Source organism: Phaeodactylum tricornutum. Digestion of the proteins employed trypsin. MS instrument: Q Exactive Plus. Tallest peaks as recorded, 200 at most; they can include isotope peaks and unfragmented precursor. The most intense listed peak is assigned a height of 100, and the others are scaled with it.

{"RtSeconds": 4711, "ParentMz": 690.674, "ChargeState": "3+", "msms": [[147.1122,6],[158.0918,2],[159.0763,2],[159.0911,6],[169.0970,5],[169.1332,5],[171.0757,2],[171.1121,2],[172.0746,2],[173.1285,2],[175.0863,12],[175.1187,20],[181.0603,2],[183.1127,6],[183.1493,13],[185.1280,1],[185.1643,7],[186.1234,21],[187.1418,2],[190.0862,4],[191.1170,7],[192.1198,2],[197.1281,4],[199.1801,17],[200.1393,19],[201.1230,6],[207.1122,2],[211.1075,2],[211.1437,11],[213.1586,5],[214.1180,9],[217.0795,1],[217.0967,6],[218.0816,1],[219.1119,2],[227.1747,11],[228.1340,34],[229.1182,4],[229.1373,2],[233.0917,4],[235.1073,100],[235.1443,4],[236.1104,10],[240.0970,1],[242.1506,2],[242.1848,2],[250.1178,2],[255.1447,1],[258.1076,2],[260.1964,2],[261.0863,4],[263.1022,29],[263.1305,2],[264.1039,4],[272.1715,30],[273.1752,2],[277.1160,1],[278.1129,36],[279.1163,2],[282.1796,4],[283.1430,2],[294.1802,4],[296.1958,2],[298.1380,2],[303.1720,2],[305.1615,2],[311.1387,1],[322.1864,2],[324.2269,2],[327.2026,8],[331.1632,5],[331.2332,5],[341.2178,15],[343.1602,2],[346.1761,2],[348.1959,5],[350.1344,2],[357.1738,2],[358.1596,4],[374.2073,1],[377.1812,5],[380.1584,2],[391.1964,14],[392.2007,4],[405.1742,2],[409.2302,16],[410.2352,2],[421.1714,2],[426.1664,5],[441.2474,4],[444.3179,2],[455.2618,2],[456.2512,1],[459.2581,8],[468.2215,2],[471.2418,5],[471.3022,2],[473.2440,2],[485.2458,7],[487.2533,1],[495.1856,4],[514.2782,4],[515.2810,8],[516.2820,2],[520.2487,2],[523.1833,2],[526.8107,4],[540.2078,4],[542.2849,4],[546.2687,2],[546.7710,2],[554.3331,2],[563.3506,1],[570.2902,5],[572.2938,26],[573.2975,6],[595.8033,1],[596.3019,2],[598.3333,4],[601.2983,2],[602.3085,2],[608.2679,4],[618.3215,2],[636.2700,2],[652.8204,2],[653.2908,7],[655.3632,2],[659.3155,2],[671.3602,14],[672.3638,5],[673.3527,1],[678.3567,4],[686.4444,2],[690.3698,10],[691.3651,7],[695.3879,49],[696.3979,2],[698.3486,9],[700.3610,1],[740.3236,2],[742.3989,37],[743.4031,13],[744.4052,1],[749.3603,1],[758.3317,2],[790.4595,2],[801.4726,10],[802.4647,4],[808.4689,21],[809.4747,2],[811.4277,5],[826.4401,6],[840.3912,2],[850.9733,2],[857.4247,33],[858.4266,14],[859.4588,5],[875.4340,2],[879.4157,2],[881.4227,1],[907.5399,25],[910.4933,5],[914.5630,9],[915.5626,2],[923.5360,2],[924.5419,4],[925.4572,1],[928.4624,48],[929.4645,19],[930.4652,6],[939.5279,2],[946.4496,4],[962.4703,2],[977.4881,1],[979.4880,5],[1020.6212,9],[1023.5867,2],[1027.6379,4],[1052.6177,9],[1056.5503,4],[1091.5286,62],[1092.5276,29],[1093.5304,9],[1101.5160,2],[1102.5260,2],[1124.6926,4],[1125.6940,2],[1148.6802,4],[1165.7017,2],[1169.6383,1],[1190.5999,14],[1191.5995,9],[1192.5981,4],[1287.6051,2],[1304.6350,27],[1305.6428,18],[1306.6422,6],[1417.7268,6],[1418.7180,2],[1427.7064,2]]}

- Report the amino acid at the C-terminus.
  Residue: arginine (R).

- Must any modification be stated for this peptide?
  No reportable modification.

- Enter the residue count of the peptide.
  It contains 17 residues.

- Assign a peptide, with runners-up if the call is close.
  DFYNLINVYADAVYHPR (high, 99%)

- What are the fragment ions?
  158.0918 y1-NH3 | 171.1121 internal AV | 175.1187 y1 | 186.1234 internal NV-CO | 200.1393 internal NL-CO | 214.1180 internal NV | 228.1340 internal NL | 229.1373 internal NL isotope | 235.1073 a2 | 236.1104 a2 isotope | 250.1178 internal YN-CO | 255.1447 y2-NH3 | 258.1076 internal ADA | 263.1022 b2 | 264.1039 b2 isotope | 272.1715 y2 | 273.1752 y2 isotope | 278.1129 internal YN | 279.1163 internal YN isotope | 283.1430 internal FY-CO | 311.1387 internal FY | 327.2026 internal INV | 341.2178 internal NLI | 350.1344 internal YAD | 357.1738 internal ADAV | 377.1812 internal NVY | 391.1964 internal YNL | 392.2007 internal YNL isotope | 409.2302 y3 | 410.2352 y3 isotope | 421.1714 internal YADA | 426.1664 b3 | 455.2618 internal NLIN | 523.1833 b4-NH3 | 540.2078 b4 | 546.2687 y9^2+ | 546.7710 y9^2+ isotope | 572.2938 y4 | 573.2975 y4 isotope | 595.8033 y10^2+ | 596.3019 y10^2+ isotope | 636.2700 b5-NH3 | 652.8204 y11^2+ | 653.2908 b5 | 671.3602 y5 | 672.3638 y5 isotope | 700.3610 y12-H2O^2+ | 742.3989 y6 | 743.4031 y6 isotope | 744.4052 y6 2nd isotope | 840.3912 y7-NH3 | 857.4247 y7 | 858.4266 y7 isotope | 928.4624 y8 | 929.4645 y8 isotope | 930.4652 y8 2nd isotope | 979.4880 b8 | 1091.5286 y9 | 1092.5276 y9 isotope | 1093.5304 y9 2nd isotope | 1190.5999 y10 | 1191.5995 y10 isotope | 1192.5981 y10 2nd isotope | 1287.6051 y11-NH3 | 1304.6350 y11 | 1305.6428 y11 isotope | 1306.6422 y11 2nd isotope | 1417.7268 y12 | 1418.7180 y12 isotope
Probable co-eluting peptide: ILKPPVFEQLVIPLYFR (3+, m/z 691.42): 227.1747 b2 | 322.1864 y2 | 598.3333 y4 | 695.3879 y5 | 808.4689 y6 | 907.5399 y7 | 1020.6212 y8 | 1052.6177 b9 | 1148.6802 y9 | 1165.7017 b10